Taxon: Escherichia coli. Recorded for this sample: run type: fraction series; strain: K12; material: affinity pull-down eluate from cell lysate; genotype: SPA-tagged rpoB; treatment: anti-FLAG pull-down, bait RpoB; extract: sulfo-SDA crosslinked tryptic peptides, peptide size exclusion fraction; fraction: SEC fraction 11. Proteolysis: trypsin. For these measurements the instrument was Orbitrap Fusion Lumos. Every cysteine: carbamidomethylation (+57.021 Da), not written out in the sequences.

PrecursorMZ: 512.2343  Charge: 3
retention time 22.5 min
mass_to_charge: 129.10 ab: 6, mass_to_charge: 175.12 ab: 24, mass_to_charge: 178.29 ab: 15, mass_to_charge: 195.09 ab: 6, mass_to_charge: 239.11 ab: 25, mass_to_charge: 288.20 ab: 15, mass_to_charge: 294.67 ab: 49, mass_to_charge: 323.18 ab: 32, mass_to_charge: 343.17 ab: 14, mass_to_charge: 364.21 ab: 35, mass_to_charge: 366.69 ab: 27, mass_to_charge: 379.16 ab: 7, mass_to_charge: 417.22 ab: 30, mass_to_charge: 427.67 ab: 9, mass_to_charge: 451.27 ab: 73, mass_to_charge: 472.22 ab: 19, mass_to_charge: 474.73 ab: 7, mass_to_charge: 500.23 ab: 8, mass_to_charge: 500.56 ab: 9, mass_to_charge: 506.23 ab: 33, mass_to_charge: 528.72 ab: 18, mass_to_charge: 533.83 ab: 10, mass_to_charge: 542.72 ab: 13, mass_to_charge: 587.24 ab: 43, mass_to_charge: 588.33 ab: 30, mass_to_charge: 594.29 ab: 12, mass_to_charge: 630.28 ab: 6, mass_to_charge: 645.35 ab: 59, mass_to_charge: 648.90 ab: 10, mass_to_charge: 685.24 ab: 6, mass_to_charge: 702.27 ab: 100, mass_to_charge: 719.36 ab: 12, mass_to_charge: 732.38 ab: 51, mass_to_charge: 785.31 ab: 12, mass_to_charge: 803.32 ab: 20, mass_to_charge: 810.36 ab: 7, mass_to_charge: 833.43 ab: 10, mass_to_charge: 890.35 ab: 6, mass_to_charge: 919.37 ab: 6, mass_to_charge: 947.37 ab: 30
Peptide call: RGEEDDTSGHYLR 99%
Monoisotopic mass: 1533.6808 Da | Precursor mass error: +0.2 ppm | Intensity explained: 79% | Bonds covered: 10 of 12 | Protein's organism: Escherichia coli | Measured neutral mass: 1533.681 Da | Order not fixed by the main ion series: R1-E3
Fragment ions: {"702.27": "b6", "451.27": "y3", "645.35": "y5", "732.38": "y6", "294.67": "y4(2+)", "587.24": "b5", "506.23": "precursor-18(3+)", "323.18": "y5(2+)", "417.22": "y7(2+)", "947.37": "b9", "588.33": "y4", "366.69": "y6(2+)", "175.12": "y1", "803.32": "b7", "472.22": "b4", "288.20": "y2", "343.17": "b3", "542.72": "b10(2+)", "785.31": "b7-18", "833.43": "y7", "474.73": "y8(2+)", "195.09": "internal GH", "890.35": "b8", "919.37": "a9", "685.24": "b6-17"}